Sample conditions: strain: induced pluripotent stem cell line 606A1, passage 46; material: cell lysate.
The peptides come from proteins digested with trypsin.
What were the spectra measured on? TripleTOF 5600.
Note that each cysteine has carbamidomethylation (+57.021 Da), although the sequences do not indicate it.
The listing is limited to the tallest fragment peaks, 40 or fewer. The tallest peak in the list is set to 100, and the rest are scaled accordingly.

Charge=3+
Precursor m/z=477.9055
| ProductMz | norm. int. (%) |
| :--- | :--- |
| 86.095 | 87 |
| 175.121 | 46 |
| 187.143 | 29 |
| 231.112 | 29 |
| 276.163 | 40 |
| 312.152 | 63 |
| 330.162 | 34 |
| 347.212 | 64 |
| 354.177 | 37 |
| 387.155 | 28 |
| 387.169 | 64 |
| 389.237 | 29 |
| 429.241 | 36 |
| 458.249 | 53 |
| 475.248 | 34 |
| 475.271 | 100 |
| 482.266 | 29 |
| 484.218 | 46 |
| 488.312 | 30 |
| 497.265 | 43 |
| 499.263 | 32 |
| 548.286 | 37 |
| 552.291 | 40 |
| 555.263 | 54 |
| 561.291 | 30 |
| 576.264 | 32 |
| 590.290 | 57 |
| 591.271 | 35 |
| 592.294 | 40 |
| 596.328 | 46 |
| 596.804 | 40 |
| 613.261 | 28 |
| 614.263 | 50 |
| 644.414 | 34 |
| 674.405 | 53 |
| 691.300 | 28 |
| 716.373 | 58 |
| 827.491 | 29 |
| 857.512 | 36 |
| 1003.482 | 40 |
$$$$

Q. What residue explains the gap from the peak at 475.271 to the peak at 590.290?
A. It works out to 115.019, which fits aspartate (D) (residue mass 115.027).

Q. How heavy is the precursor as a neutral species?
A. 1430.695 Da. Working: subtract the proton mass 1.00728 from the m/z, then multiply by 3.

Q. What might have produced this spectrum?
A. {"DTLVADNLDQATR": "firm"}

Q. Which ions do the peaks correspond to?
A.
175.121,y1
276.163,y2
475.271,y4
590.290,y5
1003.482,y9
330.162,b3
429.241,b4
312.152,b3-H2O
482.266,b5-H2O
86.095,Imm-L/I